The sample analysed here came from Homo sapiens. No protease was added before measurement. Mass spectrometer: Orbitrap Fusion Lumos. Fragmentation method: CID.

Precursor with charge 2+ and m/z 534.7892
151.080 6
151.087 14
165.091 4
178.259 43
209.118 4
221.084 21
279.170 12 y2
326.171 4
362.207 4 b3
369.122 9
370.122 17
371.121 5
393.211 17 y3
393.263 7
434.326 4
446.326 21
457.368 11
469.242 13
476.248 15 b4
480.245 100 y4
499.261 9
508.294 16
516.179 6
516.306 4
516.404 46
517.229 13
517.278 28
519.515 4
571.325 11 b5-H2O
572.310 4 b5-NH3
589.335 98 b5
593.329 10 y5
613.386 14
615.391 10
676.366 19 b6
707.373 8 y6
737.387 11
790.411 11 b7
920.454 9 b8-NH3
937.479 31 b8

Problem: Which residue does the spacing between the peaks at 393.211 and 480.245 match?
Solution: Here the gap is 87.034, a match for serine (S) with its residue mass of 87.032.

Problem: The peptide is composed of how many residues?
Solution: 9 amino acid residues.

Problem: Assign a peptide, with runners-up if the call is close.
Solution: TLFNLSNFL [firm]

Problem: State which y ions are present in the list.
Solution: y2, y3, y4, y5 and y6.

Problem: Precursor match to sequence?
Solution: Referenced to the computed m/z of 534.7898, the error is -1.2 ppm.